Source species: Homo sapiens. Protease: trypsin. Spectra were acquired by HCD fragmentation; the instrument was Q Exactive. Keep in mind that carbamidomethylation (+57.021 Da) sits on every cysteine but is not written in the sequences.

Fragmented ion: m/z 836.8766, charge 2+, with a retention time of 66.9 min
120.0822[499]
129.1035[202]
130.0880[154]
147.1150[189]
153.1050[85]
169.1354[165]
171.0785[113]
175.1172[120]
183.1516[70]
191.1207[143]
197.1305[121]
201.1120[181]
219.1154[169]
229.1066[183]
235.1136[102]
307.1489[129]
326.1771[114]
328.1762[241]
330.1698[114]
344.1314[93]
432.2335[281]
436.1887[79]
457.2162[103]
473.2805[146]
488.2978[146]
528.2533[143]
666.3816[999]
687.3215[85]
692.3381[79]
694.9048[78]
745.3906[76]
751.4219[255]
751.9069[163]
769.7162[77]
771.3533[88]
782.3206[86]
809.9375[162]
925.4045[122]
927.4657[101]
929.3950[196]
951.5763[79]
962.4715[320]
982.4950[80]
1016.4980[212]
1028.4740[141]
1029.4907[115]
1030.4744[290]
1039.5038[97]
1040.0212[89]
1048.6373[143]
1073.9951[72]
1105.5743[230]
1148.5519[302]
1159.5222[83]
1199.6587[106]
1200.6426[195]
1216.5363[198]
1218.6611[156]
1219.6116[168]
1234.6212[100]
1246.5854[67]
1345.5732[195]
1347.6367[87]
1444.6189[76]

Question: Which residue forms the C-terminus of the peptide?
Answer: K (lysine).

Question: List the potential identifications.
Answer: MPVEGMVFCSVECK
Confidence: very strong, 99%
Runners-up: none in contention

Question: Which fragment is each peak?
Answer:
- 120.0822: immonium F
- 328.1762: b3
- 129.1035: y1-H2O
- 1216.5363: y10
- 929.3950: y7
- 1345.5732: y11
- 147.1150: y1
- 229.1066: b2
- 130.0880: y1-NH3
- 1028.4740: y8
- 307.1489: y2
- 326.1771: int PVE
- 457.2162: b4
- 771.3533: y13++
- 782.3206: y6
- 1159.5222: y9
- 436.1887: y3
- 1444.6189: y12